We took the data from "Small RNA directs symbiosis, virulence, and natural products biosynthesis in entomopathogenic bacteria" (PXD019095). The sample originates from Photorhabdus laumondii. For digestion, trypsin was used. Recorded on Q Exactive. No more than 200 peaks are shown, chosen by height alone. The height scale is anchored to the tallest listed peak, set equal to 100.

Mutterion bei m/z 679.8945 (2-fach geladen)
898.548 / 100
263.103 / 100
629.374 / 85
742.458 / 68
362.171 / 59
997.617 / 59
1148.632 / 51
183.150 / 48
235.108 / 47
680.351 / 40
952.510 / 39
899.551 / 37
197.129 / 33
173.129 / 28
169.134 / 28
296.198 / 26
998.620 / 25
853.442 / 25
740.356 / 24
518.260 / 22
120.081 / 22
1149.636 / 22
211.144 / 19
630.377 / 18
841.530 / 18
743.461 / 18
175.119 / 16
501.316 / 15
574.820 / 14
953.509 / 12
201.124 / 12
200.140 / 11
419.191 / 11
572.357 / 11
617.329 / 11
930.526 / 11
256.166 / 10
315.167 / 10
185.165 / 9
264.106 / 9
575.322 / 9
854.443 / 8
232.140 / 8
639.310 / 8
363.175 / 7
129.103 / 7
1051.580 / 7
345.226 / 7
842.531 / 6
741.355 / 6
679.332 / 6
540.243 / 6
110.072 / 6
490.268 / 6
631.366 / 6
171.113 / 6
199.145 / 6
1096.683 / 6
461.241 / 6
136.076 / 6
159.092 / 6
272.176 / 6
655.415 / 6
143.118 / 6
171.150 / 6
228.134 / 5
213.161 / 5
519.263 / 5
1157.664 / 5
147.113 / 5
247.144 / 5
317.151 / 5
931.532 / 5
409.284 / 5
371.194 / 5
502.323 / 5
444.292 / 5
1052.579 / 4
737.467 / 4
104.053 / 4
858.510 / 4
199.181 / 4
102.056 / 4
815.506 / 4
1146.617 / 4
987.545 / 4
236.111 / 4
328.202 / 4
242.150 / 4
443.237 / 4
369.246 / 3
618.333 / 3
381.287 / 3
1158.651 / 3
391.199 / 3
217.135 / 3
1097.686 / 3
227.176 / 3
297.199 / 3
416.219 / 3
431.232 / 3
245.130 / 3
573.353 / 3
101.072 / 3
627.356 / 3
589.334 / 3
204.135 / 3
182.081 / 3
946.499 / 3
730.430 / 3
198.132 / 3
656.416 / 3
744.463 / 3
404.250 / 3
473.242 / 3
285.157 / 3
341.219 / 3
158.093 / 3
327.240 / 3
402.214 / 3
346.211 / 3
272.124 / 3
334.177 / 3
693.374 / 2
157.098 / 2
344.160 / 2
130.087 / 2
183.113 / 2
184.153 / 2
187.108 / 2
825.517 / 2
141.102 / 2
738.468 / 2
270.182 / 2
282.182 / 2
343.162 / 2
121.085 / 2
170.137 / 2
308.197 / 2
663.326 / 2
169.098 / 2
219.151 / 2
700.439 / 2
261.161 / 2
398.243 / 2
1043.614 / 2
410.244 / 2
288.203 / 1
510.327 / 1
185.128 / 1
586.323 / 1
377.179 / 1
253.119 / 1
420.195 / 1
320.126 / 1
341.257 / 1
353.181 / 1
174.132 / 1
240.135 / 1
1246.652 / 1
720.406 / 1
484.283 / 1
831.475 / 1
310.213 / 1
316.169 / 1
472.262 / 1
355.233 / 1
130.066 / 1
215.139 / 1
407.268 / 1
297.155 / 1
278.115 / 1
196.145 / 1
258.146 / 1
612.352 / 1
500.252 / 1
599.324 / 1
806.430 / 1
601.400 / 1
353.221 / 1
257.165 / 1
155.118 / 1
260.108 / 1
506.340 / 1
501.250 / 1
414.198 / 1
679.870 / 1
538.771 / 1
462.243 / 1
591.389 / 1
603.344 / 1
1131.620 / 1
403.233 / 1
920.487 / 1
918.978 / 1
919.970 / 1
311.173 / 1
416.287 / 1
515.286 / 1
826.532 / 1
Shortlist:
1. DFVVGVLGAGVLGR (prob. 0.99)
Error: +2.0 ppm
Matched intensity: 55%
Backbone bonds with an ion: 12 of 13
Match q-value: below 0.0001
Organism: Photorhabdus laumondii
Measured neutral mass: 1357.774 Da
Order not fixed by the main ion series: D1-F2
Fragment annotation: imm. F (120.081), imm. F isotope (121.085), int VG-CO (129.103), int LG-CO (143.118), int VG (157.098), y1-NH3 (158.093), int LG (171.113), int VV-CO (171.150), y1 (175.119), int VL-CO (185.165), int VV (199.145), int VL (213.161), int FV-CO (219.151), int AGV (228.134), y2 (232.140), a2 (235.108), a2 isotope (236.111), int LGA (242.150), int FV (247.144), int VVG (256.166), int VVG isotope (257.165), b2 (263.103), b2 isotope (264.106), int GVL (270.182), int GAGV (285.157), y3-NH3 (328.202), a3 (334.177), int VLGA (341.219), b3-H2O (344.160), y3 (345.226), int FVV (346.211), int VVGV (355.233), b3 (362.171), b3 isotope (363.175), int VGVL (369.246), int FVVG (403.233), y4 (444.292), b4 (461.241), b4 isotope (462.243), a5 (490.268), b5-H2O (500.252), y5 (501.316), y5 isotope (502.323), b5 (518.260), b5 isotope (519.263), y6 (572.357), y6 isotope (573.353), a6 (589.334), b6-H2O (599.324), y7-NH3 (612.352), b6 (617.329), b6 isotope (618.333), y7 (629.374), y7 isotope (630.377), y8 (742.458), y8 isotope (743.461), y9 (841.530), y9 isotope (842.531), y10 (898.548), y10 isotope (899.551), y11 (997.617), y11 isotope (998.620), y12 (1096.683), y12 isotope (1097.686)
Likely co-fragmented peptide: TVNIDALINSLGK (2+), giving y1 (147.113), b2 (201.124), y2 (204.135), b3 (315.167), y4 (404.250), y7 (744.463), y8 (815.506), y9 (930.526), y10 (1043.614), y11 (1157.664)